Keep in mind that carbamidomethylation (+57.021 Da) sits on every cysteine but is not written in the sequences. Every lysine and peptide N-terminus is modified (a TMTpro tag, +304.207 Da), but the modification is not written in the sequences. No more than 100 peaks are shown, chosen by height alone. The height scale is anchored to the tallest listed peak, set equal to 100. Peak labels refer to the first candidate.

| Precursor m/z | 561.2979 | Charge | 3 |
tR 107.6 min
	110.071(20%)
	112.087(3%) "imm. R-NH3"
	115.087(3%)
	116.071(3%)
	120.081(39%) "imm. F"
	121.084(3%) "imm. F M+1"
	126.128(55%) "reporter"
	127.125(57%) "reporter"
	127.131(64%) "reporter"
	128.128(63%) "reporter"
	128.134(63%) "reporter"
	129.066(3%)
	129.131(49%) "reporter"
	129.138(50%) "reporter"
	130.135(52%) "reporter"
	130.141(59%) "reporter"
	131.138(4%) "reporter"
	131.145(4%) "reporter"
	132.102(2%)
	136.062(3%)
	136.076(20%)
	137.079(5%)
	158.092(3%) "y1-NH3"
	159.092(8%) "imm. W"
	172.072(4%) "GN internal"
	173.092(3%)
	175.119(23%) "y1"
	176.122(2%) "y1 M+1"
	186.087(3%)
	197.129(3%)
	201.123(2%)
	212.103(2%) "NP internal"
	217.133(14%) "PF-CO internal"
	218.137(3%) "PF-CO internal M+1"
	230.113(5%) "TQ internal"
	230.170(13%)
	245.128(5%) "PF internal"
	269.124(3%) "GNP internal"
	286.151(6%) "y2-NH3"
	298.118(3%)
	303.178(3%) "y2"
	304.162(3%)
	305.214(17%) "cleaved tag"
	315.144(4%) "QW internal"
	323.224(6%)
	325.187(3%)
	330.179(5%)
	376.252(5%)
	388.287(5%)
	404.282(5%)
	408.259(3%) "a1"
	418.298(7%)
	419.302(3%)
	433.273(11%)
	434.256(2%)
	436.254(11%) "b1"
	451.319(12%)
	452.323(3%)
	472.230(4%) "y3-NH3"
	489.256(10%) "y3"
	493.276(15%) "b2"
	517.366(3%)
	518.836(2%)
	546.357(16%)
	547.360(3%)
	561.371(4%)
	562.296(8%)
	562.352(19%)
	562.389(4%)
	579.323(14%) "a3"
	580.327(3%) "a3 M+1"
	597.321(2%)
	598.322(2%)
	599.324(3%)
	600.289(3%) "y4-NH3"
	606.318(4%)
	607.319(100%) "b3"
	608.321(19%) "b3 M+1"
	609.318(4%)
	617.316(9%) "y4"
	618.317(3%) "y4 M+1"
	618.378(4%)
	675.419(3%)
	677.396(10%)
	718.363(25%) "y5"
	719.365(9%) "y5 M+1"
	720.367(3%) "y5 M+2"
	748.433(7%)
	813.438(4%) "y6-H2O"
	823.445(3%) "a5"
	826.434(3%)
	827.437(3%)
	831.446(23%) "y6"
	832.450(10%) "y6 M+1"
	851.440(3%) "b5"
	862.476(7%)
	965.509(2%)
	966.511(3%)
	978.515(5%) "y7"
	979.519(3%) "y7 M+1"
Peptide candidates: {"MGNPFLTQWQR": 0.99}
Precursor error: -0.7 ppm
Matched intensity: 78%
Protein's organism: Homo sapiens
Precursor neutral mass: 1680.872 Da
Residues the ladder does not order: none

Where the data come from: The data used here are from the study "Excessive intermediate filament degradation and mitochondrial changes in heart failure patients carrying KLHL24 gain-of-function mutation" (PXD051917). Material from Homo sapiens was analysed. For digestion, trypsin was used. Peptides were fragmented with HCD and the spectra were recorded on Orbitrap Exploris 480.